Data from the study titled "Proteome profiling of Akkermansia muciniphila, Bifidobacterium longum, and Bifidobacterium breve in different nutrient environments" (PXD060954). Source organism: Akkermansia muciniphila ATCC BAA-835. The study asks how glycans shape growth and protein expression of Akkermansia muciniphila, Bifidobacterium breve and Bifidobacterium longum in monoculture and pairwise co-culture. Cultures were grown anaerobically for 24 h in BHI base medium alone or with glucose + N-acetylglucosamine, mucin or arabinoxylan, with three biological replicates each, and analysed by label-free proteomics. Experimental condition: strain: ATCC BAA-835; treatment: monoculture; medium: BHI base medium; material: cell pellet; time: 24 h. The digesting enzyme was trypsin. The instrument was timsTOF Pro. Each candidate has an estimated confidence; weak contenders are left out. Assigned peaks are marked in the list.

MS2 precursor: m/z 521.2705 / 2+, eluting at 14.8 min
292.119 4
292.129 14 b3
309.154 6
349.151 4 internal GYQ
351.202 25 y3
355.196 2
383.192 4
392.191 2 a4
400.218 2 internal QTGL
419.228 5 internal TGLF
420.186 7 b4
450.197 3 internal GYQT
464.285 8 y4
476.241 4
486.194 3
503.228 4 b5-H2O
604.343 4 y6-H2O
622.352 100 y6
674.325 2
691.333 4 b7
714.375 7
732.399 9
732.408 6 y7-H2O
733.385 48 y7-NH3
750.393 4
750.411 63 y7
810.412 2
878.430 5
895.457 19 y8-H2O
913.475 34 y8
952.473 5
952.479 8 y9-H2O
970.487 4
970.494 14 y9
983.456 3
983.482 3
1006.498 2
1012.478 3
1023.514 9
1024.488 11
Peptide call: AGYQTGLFGK [99%]
Calculated mass: 1040.5291 Da; Matched intensity: 80%; Bond coverage: 6 of 9; Protein: Sulfatase (Amuc_1074, B2UR15); Order not fixed by the main ion series: T5-G6, F8-K10